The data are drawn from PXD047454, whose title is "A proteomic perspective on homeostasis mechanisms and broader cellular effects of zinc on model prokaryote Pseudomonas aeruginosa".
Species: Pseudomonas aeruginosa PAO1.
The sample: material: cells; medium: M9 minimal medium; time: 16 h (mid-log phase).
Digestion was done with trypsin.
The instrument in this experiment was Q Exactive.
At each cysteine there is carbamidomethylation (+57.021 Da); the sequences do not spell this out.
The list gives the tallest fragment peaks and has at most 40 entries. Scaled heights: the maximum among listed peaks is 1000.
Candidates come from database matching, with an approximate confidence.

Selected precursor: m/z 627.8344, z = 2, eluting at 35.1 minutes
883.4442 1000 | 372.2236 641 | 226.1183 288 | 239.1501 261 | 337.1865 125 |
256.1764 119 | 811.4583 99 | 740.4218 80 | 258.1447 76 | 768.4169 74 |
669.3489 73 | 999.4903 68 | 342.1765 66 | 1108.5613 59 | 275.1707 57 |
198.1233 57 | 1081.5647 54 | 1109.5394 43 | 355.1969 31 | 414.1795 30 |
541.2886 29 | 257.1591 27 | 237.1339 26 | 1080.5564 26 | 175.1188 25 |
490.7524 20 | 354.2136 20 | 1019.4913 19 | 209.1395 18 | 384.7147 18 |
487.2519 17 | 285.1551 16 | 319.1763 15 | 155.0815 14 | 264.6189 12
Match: VRPGMQVDPQK
Probability correct: 0.99
Modified residues: none | Explained intensity: 86% | Bonds covered: 7 of 10 | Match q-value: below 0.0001 | Source protein: Resistance-Nodulation-Cell Division (RND) multidrug efflux membrane fusion protein MexE (mexE, Q9I0Y9) | Order taken from the database: V1-R2, P3-M5
Fragment matches: 155.0815 -> int(PG); 198.1233 -> int(PQ-28); 226.1183 -> int(PQ); 239.1501 -> b2-17; 256.1764 -> b2; 257.1591 -> y2-18; 258.1447 -> y2-17; 275.1707 -> y2; 354.2136 -> y3-18; 355.1969 -> y3-17; 372.2236 -> y3; 384.7147 -> b7(2+); 414.1795 -> int(PGMQ); 487.2519 -> y4; 490.7524 -> b9(2+); 541.2886 -> b5; 669.3489 -> b6; 740.4218 -> a7; 768.4169 -> b7; 883.4442 -> b8; 999.4903 -> y9; 1080.5564 -> a10; 1108.5613 -> b10